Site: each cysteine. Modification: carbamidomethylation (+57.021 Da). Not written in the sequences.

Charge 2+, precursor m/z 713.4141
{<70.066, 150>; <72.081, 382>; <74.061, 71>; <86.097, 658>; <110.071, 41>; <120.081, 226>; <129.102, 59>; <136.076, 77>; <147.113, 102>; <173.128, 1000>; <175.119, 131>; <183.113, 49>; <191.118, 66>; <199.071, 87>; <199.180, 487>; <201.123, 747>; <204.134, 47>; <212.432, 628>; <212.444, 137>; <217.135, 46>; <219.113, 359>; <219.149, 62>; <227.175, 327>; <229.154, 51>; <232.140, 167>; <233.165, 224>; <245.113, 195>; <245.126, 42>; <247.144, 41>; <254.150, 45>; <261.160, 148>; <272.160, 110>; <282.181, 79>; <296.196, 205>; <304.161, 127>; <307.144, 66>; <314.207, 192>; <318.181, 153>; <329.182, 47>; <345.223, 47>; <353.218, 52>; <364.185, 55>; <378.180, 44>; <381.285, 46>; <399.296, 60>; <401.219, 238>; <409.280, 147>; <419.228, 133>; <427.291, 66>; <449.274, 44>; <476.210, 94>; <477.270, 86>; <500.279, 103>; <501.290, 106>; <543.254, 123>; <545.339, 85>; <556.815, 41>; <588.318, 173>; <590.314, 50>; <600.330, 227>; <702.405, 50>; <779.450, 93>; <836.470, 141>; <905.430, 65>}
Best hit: IISLYGPHSIIGR (0.99)
Modifications: none
Formula: C66H108N18O17
Monoisotopic mass: 1424.8140 Da
Intensity explained: 34%
Bonds covered: 9 of 12
From protein: Superoxide dismutase [Cu-Zn] (SOD1, J9VLJ9)
Protein positions: 104-116
Precursor neutral mass: 1424.814 Da
Residues whose order the peaks leave open: P7-H8, S9-I10
Labelled peaks:
| m/z | ion |
|---|---|
| 70.07 | immonium P |
| 86.10 | immonium L/I |
| 110.07 | immonium H |
| 136.08 | immonium Y |
| 175.12 | y1 |
| 199.18 | a2 |
| 227.18 | b2 |
| 232.14 | y2 |
| 296.20 | b3-H2O |
| 314.21 | b3 |
| 345.22 | y3 |
| 364.19 | internal SLY |
| 399.30 | a4 |
| 409.28 | b4-H2O |
| 427.29 | b4 |
| 477.27 | internal ISLY |
| 545.34 | y5 |
| 556.82 | y10^2 |
| 600.33 | y11^2 |
| 779.45 | y7 |
| 836.47 | y8 |
Apparently also in the isolation window: FAVTVGASTLGDER, 2+, precursor 711.86. Ions: b2 219.11, y2 304.16, b3 318.18, b4 419.23, y4 476.21, y9 905.43

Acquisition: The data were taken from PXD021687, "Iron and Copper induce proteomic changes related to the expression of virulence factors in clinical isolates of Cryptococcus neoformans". Organism(s): Cryptococcus neoformans VNI. Conditions of this sample: strain: clinical isolate 2807 (VNI); material: cytoplasmic protein extract of yeast cells; medium: minimal medium. Cleavage enzyme: trypsin. For these measurements the instrument was Q Exactive HF.